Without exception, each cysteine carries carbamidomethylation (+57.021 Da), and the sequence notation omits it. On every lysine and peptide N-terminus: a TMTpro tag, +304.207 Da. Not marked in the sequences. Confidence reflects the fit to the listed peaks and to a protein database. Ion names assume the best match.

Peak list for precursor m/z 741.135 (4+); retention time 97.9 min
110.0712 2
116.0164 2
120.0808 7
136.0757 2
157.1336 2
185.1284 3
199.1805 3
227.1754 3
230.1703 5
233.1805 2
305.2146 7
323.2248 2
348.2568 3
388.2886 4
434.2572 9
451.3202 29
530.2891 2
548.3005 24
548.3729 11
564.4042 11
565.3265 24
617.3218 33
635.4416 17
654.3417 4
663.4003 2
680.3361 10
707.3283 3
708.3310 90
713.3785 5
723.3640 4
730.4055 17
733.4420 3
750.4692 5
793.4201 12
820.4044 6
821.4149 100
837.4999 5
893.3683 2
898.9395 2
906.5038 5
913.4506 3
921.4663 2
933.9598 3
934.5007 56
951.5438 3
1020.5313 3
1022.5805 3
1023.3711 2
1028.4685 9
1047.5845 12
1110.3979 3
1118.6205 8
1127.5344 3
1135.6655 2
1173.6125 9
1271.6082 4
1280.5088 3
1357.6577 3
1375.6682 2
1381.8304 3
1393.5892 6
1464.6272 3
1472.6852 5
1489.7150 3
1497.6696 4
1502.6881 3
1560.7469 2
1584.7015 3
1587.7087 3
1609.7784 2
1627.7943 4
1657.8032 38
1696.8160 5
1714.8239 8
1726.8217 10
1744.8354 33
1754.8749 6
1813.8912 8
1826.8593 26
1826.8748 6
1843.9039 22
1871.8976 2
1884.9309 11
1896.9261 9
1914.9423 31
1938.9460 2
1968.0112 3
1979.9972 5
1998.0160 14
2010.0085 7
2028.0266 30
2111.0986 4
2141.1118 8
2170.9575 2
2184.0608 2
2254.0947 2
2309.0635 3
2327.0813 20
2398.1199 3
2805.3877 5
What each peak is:
mz,ion
821.4149,b4
708.3310,b3
934.5007,b5
1657.8032,y13
1744.8354,y14
1914.9423,y16
2028.0266,y17
451.3202,y1
1826.8593,b14
548.3005,b2
1843.9039,y15
2327.0813,b19
635.4416,y3
1047.5845,b6
793.4201,a4
564.4042,y2
680.3361,a3
1726.8217,y14-18
434.2572,b1
1896.9261,y16-18
2141.1118,y18
1118.6205,b7
2010.0085,y17-18
305.2146,tag ion
820.4044,y13-18^2+
1826.8748,y15-17
750.4692,y4
906.5038,a5
837.4999,y5
1472.6852,y11-17
1271.6082,y9-17
185.1284,int(LA)
2309.0635,b19-18
1022.5805,y7
1489.7150,y11
733.4420,y4-17
951.5438,y6
199.1805,int(LI-28)
2398.1199,b20
913.4506,y15-18^2+
1357.6577,y10-18
227.1754,int(LI)
1135.6655,y8
530.2891,b2-18
157.1336,int(LA-28)
1375.6682,y10
1560.7469,y12
Proposed peptides:
1. ENCLILAVSPANSDLANSDALK with a calcium ion in place of two protons (+37.947 Da) (unlocalised) (prob. 0.90)
Protein: Dynamin-1 (Dnm1, P21575)
Protein positions: 167-188
Species: Rattus norvegicus
Measured neutral mass: 2960.511 Da

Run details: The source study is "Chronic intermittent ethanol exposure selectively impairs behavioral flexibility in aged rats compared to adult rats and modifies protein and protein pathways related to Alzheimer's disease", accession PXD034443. The sample was prepared from Rattus norvegicus. Sample details: material: hippocampus; time: young adult (8 weeks old at start); tmt mix: ethanol gavage and water gavage rats; fraction: 1. Digest: trypsin. The spectra were recorded on Q Exactive HF.